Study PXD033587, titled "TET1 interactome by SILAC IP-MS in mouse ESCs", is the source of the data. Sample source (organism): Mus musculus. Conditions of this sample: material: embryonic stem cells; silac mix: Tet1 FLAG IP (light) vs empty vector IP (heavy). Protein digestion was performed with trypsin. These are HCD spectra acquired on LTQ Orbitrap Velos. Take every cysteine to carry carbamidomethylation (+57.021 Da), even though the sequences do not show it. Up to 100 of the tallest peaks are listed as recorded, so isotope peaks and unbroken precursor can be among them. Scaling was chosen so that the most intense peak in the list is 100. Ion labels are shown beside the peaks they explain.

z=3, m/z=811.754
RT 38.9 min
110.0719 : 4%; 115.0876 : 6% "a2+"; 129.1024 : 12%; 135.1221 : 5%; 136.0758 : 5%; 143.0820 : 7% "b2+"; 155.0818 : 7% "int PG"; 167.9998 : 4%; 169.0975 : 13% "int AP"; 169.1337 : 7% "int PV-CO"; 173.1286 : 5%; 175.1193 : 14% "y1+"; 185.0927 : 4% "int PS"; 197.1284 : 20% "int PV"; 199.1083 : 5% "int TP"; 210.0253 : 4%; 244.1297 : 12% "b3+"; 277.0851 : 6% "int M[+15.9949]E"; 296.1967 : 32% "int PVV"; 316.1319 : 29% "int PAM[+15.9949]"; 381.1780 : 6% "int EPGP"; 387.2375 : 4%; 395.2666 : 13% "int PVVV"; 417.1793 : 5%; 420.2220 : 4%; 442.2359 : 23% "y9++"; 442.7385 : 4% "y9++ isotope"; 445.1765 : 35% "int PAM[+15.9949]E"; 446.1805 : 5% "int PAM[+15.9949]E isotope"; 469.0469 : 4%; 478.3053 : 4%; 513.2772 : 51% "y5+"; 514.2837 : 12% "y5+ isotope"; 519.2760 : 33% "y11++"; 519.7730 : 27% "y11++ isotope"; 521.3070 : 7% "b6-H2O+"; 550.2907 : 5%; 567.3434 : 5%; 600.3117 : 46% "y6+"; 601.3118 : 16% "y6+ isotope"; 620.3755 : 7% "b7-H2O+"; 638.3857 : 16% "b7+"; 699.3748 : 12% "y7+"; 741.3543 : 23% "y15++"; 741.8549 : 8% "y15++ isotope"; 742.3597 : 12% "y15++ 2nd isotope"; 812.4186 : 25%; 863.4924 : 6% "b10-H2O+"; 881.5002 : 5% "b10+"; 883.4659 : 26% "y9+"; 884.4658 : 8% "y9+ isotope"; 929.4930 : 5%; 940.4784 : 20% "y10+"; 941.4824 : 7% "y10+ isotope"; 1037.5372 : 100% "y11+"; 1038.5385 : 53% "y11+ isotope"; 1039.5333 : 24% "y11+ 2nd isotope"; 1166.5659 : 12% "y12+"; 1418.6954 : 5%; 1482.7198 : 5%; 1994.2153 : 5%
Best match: AATPVVVTAAAPAM[+15.9949]EPGPSVSPGPSR
How sure: high, 99%
Competing matches: none in contention
Modifications: oxidation on M14
Formula: C105H173N29O35S
Calculated monoisotopic mass: 2432.2370 Da
Matched intensity: 87%
Bonds covered: 13 of 25
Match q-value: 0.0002
Observed mass: 2432.240 Da
Order taken from the database: P4-V7, T8-A10, P12-M14, P18-S19, P22-S25